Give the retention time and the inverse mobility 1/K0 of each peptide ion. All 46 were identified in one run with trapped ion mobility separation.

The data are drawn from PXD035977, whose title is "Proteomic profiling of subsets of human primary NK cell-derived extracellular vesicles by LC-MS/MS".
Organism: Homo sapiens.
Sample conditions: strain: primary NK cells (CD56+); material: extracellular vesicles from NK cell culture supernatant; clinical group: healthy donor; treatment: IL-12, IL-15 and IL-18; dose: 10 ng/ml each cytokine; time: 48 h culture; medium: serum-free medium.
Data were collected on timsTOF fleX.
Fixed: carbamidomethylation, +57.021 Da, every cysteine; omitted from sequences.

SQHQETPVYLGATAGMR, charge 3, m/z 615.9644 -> 1/K0 0.905, RT 19.5 min
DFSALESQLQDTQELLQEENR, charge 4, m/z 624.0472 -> 1/K0 0.893, RT 52.5 min
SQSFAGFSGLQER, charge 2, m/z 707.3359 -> 1/K0 0.956, RT 25.7 min
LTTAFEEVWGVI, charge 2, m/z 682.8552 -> 1/K0 0.943, RT 59.3 min
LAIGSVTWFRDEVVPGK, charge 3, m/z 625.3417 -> 1/K0 0.872, RT 39.3 min
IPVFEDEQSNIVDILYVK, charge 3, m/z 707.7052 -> 1/K0 0.932, RT 53.7 min
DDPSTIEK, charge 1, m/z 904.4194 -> 1/K0 1.270, RT 8.5 min
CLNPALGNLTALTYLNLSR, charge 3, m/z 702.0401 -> 1/K0 1.002, RT 53.4 min
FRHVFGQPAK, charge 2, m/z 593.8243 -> 1/K0 0.900, RT 8.4 min
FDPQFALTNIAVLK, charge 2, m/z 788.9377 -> 1/K0 1.050, RT 49.3 min
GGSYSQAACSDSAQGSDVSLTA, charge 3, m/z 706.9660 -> 1/K0 0.892, RT 22.8 min
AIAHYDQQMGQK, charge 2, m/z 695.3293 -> 1/K0 0.978, RT 8.8 min
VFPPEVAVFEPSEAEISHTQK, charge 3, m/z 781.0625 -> 1/K0 1.014, RT 37.0 min
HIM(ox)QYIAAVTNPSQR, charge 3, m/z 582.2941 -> 1/K0 0.859, RT 20.8 min
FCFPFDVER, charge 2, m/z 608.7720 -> 1/K0 0.898, RT 40.3 min
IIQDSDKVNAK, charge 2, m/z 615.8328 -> 1/K0 0.924, RT 8.0 min
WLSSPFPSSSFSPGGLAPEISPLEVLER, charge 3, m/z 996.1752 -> 1/K0 1.057, RT 59.9 min
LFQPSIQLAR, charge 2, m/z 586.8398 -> 1/K0 0.893, RT 29.1 min
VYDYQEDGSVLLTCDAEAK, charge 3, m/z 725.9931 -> 1/K0 0.978, RT 30.1 min
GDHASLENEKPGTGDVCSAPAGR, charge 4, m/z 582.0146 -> 1/K0 0.872, RT 11.2 min
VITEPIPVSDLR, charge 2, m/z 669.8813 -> 1/K0 0.973, RT 30.7 min
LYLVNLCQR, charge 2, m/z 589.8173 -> 1/K0 0.907, RT 28.6 min
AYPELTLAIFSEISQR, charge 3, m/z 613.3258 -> 1/K0 0.913, RT 55.7 min
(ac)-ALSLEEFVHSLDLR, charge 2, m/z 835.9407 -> 1/K0 1.147, RT 60.4 min
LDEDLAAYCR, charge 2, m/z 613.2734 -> 1/K0 0.906, RT 20.6 min
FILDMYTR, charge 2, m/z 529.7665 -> 1/K0 0.867, RT 33.4 min
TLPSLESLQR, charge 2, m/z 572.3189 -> 1/K0 0.873, RT 26.4 min
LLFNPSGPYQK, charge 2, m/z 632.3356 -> 1/K0 0.916, RT 26.2 min
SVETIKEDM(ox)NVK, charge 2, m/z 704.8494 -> 1/K0 1.011, RT 9.1 min
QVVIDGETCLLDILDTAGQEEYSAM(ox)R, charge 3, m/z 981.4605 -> 1/K0 1.125, RT 56.6 min
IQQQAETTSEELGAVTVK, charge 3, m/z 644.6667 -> 1/K0 0.898, RT 22.6 min
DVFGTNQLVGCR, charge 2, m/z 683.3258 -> 1/K0 0.948, RT 27.7 min
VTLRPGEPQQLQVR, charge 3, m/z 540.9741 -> 1/K0 0.853, RT 18.4 min
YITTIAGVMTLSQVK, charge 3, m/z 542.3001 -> 1/K0 0.886, RT 41.2 min
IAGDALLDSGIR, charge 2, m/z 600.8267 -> 1/K0 0.876, RT 27.7 min
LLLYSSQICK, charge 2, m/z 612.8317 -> 1/K0 0.924, RT 25.0 min
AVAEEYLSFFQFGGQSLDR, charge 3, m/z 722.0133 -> 1/K0 0.964, RT 53.7 min
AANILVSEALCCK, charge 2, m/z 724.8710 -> 1/K0 0.988, RT 24.9 min
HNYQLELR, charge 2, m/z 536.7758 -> 1/K0 0.869, RT 12.5 min
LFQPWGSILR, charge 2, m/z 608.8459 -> 1/K0 0.907, RT 42.8 min
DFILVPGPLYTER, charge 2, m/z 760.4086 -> 1/K0 1.025, RT 47.4 min
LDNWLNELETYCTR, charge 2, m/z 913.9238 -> 1/K0 1.099, RT 44.7 min
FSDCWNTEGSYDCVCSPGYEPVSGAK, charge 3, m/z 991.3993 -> 1/K0 1.000, RT 31.3 min
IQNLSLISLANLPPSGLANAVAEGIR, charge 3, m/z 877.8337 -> 1/K0 1.053, RT 58.2 min
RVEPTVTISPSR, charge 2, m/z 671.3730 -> 1/K0 0.951, RT 12.4 min
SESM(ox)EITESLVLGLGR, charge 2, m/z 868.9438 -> 1/K0 1.082, RT 40.6 min